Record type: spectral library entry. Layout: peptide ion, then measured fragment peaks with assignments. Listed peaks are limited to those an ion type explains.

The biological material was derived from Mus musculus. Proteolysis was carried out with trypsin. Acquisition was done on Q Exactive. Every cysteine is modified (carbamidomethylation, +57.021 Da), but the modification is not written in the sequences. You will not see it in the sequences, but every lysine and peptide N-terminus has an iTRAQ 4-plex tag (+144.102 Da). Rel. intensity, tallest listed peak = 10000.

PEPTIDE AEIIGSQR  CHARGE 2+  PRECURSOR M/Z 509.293
101.07, 710 (immonium Q)
112.09, 595 (immonium R-NH3)
145.11, 3351 (cleaved tag)
158.09, 1508 (y1-NH3)
175.12, 6342 (y1)
188.15, 2966 (a1)
216.10, 803 (internal SQ)
216.15, 3208 (b1)
286.15, 1818 (y2-NH3)
303.18, 796 (y2)
317.19, 1837 (a2)
345.19, 10000 (b2)
373.18, 997 (y3-NH3)
390.21, 651 (y3)
430.20, 2084 (y4-NH3)
430.28, 2090 (a3)
447.23, 5676 (y4)
458.27, 8486 (b3)
500.29, 1783 (p-H2O++)
543.29, 1388 (y5-NH3)
543.36, 400 (a4)
560.32, 7966 (y5)
571.36, 2045 (b4)
628.38, 1482 (b5)
656.37, 380 (y6-NH3)
673.40, 6852 (y6)
697.40, 752 (b6-H2O)
784.43, 1085 (y7-H2O)
802.44, 8933 (y7)
843.47, 314 (b7)
ID confidence: 99%

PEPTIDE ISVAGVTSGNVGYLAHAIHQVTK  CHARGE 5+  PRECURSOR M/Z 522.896
110.07, 2645 (immonium H)
136.08, 5150 (immonium Y)
145.06, 681 (internal SG)
145.11, 6420 (cleaved tag)
161.09, 1058 (internal TS-CO)
171.08, 840 (internal TS-H2O)
172.07, 1267 (internal GN)
189.09, 755 (internal TS)
209.10, 1799 (internal AH)
258.19, 1113 (b1)
259.10, 1402 (internal SGN)
280.14, 1215 (internal AHA)
291.21, 4600 (y1)
301.19, 788 (y4-H2O++)
322.19, 1223 (internal LAH)
345.23, 2349 (b2)
378.73, 916 (y5++)
392.26, 4308 (y2)
393.22, 1142 (internal LAHA)
416.30, 2178 (a3)
421.26, 9344 (y10+++)
426.28, 938 (b3-H2O)
444.29, 3848 (b3)
470.79, 695 (y7++)
478.28, 5496 (internal IHQV)
491.33, 3068 (y3)
515.33, 3053 (b4)
539.32, 2642 (y8++)
572.35, 10000 (b5)
574.84, 2292 (y9++)
602.36, 1195 (y4-NH3)
619.39, 2057 (y4)
631.38, 1720 (y10++)
643.43, 687 (a6)
671.42, 1675 (b6)
712.91, 1050 (y11++)
741.42, 3644 (y12++)
756.45, 3747 (y5)
869.53, 1985 (y6)
940.57, 1963 (y7)
1077.63, 921 (y8)
ID confidence: 99%

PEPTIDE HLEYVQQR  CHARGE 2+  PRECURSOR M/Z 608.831
101.07, 1617 (immonium Q)
110.07, 4012 (immonium H)
136.08, 2536 (immonium Y)
145.11, 9984 (cleaved tag)
158.09, 2525 (y1-NH3)
175.12, 7746 (y1)
282.17, 1664 (b1)
286.15, 2829 (y2-NH3)
406.20, 1422 (internal LEY)
414.21, 1333 (y3-NH3)
524.30, 2194 (b3)
530.31, 1516 (y4)
687.36, 1921 (b4)
693.37, 5405 (y5)
822.41, 5466 (y6)
935.49, 10000 (y7)
ID confidence: 99%